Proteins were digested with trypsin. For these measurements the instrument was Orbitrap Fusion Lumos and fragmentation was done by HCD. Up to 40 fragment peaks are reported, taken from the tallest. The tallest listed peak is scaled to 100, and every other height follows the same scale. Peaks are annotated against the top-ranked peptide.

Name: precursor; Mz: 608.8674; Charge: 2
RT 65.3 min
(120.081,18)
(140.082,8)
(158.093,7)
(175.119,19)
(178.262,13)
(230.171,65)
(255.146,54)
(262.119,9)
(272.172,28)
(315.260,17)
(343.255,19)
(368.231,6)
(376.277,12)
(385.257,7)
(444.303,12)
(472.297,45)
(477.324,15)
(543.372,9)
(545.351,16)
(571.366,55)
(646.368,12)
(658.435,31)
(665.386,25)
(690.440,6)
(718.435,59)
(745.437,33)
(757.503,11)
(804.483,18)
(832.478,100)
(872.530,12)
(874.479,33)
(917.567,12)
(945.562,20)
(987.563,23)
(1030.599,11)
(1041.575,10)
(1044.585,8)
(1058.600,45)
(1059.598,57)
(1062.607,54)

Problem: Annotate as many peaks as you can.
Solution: [(175.119, "y1"), (272.172, "y2"), (385.257, "y3"), (646.368, "y5"), (745.437, "y6"), (874.479, "y7"), (343.255, "b1"), (472.297, "b2"), (571.366, "b3"), (718.435, "b4"), (832.478, "b5"), (945.562, "b6"), (158.093, "y1-NH3"), (255.146, "y2-NH3"), (368.231, "y3-NH3"), (315.260, "a1"), (444.303, "a2"), (543.372, "a3"), (690.440, "a4"), (804.483, "a5"), (917.567, "a6"), (262.119, "internal-FN"), (120.081, "imm(F)"), (230.171, "tag ion")]

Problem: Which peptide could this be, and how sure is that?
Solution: (+229.16)-LEVFNLPR (99%)

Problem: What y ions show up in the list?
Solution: y1, y2, y3, y5, y6 and y7.

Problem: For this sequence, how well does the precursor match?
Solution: Calculation gives m/z 608.8662, hence an error of +2.0 ppm.